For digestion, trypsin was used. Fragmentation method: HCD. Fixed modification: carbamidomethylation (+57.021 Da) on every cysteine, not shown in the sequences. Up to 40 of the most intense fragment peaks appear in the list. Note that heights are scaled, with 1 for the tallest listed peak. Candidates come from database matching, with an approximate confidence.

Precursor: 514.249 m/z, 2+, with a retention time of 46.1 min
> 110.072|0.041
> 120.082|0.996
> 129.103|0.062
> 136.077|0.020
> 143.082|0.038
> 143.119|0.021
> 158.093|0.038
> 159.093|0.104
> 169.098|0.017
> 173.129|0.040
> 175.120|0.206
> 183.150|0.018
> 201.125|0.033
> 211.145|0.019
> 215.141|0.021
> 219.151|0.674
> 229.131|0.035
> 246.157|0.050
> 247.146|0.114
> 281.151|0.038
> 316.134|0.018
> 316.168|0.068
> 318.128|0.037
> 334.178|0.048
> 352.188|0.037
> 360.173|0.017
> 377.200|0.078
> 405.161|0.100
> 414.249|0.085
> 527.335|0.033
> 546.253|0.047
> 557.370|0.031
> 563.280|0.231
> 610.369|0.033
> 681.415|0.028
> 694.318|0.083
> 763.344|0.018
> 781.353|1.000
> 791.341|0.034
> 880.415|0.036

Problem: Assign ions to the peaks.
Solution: 175.120 y(1); 246.157 y(2); 377.200 y(3); 563.280 y(4); 694.318 y(5); 781.353 y(6); 880.415 y(7); 247.146 b(2); 334.178 b(3); 158.093 y(1)-NH3; 360.173 y(3)-NH3; 546.253 y(4)-NH3; 763.344 y(6)-H2O; 316.168 b(3)-H2O; 219.151 a(2); 318.128 internal MW; 405.161 internal SMW; 120.082 imm(F); 159.093 imm(W)

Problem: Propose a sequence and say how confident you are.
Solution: FVSMWMAR
P(correct): 0.99